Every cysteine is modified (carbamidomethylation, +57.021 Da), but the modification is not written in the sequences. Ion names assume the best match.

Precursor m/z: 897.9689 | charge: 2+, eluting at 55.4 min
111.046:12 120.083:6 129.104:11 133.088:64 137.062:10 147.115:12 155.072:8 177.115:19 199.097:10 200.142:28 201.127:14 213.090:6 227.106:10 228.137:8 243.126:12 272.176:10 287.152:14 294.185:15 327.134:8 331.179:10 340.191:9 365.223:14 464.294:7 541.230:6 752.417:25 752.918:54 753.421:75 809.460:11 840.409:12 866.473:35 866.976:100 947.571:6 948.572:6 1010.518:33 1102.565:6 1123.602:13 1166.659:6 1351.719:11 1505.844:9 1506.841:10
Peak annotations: y2 +PR at 272.176, y6 at 840.409, y8 +GI at 1010.518, y9 +L at 1123.602, y11 +DL at 1351.719, b3-H2O at 327.134, b5-H2O at 541.230
Plausible peptides:
1) ENTVDLLGINYYQPR [0.90]
PTMs: none
Elemental formula: C80H123N21O26
Theoretical neutral mass: 1793.8948 Da
Intensity explained: 13%
Bond coverage: 5 of 14
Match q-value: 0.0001
Precursor neutral mass: 1793.923 Da

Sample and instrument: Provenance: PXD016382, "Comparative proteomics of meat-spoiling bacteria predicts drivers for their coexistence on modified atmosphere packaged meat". Conditions of this sample: material: bacterial cells; medium: meat simulation medium; time: exponential growth phase. Digestion was done with trypsin. Instrument: Q Exactive HF-X (fragmentation by HCD).